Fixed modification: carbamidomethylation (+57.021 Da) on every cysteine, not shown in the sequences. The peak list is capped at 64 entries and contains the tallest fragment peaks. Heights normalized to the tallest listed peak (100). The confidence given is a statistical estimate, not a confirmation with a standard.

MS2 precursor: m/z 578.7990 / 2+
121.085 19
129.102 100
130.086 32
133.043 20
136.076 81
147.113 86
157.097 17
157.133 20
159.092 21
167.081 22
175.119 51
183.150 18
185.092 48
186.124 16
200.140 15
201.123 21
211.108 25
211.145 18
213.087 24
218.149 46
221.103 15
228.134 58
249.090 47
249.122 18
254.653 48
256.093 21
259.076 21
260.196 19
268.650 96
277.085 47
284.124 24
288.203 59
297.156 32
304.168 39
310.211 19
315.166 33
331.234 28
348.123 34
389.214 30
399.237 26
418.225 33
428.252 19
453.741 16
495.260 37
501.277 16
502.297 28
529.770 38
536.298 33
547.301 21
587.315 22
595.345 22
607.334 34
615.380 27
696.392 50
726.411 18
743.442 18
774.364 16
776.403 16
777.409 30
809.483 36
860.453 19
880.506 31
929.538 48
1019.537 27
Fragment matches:
* 129.102 = y1-H2O
* 130.086 = y1-NH3
* 136.076 = imm Y
* 147.113 = y1
* 200.140 = y2-H2O
* 201.123 = y2-NH3
* 213.087 = b2-CH4SO
* 218.149 = y2
* 249.090 = a2
* 259.076 = b2-H2O
* 277.085 = b2
* 284.124 = b3-CH4SO
* 331.234 = y3
* 348.123 = b3
* 595.345 = y5
* 696.392 = y6
* 809.483 = y7
* 880.506 = y8
Top candidate: M[Oxidation]EALTTYLAK
Est. probability: 99%
Chemical formula: C51H85N11O17S
Calculated monoisotopic mass: 1155.5846 Da
Mass error: -1.0 ppm
Share of listed intensity explained: 36%
Bonds covered: 7 of 9
Taxon: Cupriavidus metallidurans
Neutral mass: 1155.583 Da

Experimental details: Source species: Cupriavidus metallidurans CH34. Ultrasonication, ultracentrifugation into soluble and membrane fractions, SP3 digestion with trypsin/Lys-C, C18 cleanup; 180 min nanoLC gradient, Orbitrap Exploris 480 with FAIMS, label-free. The sample: medium: Tris-buffered mineral salt medium with sodium gluconate. Proteins were cut into peptides with trypsin. Precursors were fragmented using HCD; instrument: Orbitrap Exploris 480.